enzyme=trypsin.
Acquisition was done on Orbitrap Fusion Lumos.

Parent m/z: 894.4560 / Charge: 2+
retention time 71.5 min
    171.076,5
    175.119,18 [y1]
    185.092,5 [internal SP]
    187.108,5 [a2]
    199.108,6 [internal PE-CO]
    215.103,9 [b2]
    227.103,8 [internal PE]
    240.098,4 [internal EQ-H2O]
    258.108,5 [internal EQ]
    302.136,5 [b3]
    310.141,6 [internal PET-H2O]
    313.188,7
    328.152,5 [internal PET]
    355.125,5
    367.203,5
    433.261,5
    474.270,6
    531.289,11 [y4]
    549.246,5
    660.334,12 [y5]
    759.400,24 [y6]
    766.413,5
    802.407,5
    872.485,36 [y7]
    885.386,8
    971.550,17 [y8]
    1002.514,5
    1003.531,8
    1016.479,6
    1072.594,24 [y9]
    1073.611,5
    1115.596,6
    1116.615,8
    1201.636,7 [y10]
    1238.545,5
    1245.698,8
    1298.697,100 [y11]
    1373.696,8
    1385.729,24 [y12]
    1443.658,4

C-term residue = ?
It is arginine (R).

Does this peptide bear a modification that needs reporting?
No, nothing to report.

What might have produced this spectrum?
VDSTSPETVIVEEQVR
Assignment confidence: high

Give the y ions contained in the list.
y1, y4, y5, y6, y7, y8, y9, y10, y11 and y12.

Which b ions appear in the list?
b2 and b3.